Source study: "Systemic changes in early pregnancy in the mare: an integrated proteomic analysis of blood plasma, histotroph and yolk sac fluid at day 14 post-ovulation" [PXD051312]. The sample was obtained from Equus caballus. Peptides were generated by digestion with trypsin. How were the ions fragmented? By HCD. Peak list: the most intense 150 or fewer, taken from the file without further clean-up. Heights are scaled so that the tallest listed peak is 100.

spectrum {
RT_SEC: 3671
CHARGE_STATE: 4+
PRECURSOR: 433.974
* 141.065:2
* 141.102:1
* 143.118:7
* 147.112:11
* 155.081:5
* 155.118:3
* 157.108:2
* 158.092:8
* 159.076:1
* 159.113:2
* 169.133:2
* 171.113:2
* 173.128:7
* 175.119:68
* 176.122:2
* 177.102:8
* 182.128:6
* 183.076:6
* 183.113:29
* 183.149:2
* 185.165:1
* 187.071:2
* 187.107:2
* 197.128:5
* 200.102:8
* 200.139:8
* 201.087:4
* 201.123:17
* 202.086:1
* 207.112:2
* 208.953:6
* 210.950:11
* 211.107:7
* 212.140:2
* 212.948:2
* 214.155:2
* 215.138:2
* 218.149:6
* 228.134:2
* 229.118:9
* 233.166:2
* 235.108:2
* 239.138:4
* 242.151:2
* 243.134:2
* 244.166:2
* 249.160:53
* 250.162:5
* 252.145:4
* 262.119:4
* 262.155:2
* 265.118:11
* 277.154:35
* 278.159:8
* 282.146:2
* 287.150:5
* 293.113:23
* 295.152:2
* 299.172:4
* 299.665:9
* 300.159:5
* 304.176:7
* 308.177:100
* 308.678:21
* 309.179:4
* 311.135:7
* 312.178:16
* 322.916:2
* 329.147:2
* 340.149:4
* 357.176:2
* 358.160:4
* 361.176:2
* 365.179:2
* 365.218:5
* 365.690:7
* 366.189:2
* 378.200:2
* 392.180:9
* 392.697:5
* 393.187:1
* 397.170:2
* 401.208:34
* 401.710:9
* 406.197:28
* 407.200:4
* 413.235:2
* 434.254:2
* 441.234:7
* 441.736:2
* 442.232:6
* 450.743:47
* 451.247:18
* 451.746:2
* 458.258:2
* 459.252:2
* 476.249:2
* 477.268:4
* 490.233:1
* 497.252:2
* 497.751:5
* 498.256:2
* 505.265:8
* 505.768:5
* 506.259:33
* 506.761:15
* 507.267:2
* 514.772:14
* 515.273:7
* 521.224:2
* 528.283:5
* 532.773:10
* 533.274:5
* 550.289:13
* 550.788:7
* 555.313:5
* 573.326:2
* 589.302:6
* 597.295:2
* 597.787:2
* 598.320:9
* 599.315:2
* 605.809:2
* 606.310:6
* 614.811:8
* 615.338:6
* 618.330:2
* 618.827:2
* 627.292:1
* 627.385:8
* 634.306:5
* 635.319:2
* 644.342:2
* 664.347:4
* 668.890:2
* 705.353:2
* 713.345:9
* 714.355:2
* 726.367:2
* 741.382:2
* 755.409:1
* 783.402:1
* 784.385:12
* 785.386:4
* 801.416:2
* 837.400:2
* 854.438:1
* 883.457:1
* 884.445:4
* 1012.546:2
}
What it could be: {"LYEVEAQVADFRHR": "very strong"}
Mods: none; Elemental formula: C77H117N23O23; Calculated mass: 1731.8693 Da; Explained intensity: 75%; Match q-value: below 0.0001; Residues whose order the peaks leave open: L1-Y2, F11-R12
Annotated peaks: 175.119 (y1), 312.178 (y2), 308.177 (y4++), 365.690 (y5++), 801.416 (y6), 401.208 (y6++), 450.743 (y7++), 514.772 (y8++), 550.289 (y9++), 614.811 (y10++), 664.347 (y11++), 277.154 (b2), 406.197 (b3), 505.265 (b4), 634.306 (b5), 157.108 (y1-H2O), 158.092 (y1-NH3), 295.152 (y2-NH3), 598.320 (y4-NH3), 299.665 (y4-NH3++), 713.345 (y5-NH3), 357.176 (y5-NH3++), 783.402 (y6-H2O), 784.385 (y6-NH3), 392.697 (y6-NH3++), 883.457 (y7-NH3), 442.232 (y7-NH3++), 506.259 (y8-NH3++), 605.809 (y10-H2O++), 249.160 (a2), 378.200 (a3), 477.268 (a4), 606.310 (a5), 143.118 (internal VA-CO), 159.076 (internal AD-CO), 171.113 (internal VA), 183.076 (internal EA-H2O), 187.071 (internal AD), 200.102 (internal AQ), 200.139 (internal QV-CO), 201.087 (internal EA), 201.123 (internal EV-CO), 211.107 (internal EV-H2O), 228.134 (internal QV), 229.118 (internal EV), 265.118 (internal YE-CO), 293.113 (internal YE), 299.172 (internal AQV), 304.176 (internal FR), 311.135 (internal EAQ-H2O), 329.147 (internal EAQ), 340.149 (internal EVE-H2O), 358.160 (internal EVE), 392.180 (internal YEV), 441.234 (internal FRH), 521.224 (internal YEVE), 176.122 (y1 isotope), 250.162 (a2 isotope), 278.159 (b2 isotope), 308.678 (y4++ isotope), 309.179 (y4++ 2nd isotope), 366.189 (y5++ isotope), 393.187 (internal YEV isotope), 401.710 (y6++ isotope), 407.200 (b3 isotope), 451.247 (y7++ isotope), 451.746 (y7++ 2nd isotope), 506.761 (y8-NH3++ isotope), 507.267 (y8-NH3++ 2nd isotope), 515.273 (y8++ isotope), 550.788 (y9++ isotope), 714.355 (y5-NH3 isotope), 785.386 (y6-NH3 isotope)